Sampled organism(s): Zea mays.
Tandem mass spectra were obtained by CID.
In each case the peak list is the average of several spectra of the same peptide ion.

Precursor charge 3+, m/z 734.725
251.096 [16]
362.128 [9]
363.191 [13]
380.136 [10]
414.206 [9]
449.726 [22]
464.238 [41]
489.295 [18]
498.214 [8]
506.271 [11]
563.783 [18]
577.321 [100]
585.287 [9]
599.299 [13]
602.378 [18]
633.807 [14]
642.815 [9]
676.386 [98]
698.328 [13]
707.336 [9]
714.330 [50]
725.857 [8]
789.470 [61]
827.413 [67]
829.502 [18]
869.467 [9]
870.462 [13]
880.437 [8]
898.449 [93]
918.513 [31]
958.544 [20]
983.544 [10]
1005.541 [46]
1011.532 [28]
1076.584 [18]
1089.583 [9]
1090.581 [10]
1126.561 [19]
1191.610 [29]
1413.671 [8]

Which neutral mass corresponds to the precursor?
Multiplying (m/z − 1.00728) by 3 gives a neutral mass of 2201.153 Da.

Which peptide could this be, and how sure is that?
RIEGEELALDASELVITSTR
Est. probability: 99%
Runners-up: -

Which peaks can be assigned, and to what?
y3: 363.191
y4: 464.238
y5: 577.321
y6: 676.386
y7: 789.470
y8: 918.513
y9: 1005.541
y10: 1076.584
y11: 1191.610
b5: 585.287
b6: 714.330
b7: 827.413
b7++: 414.206
b8: 898.449
b8++: 449.726
b9: 1011.532
b9++: 506.271
b10: 1126.561
b10++: 563.783
b11++: 599.299
b12++: 642.815
b13: 1413.671
b13++: 707.336
b8-H2O: 880.437
b12-H2O++: 633.807
b13-H2O++: 698.328
a8: 870.462
a9: 983.544

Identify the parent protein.
Sucrose-phosphate synthase (SPS, P31927), residues 375 to 394.

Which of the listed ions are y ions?
y3, y4, y5, y6, y7, y8, y9, y10 and y11.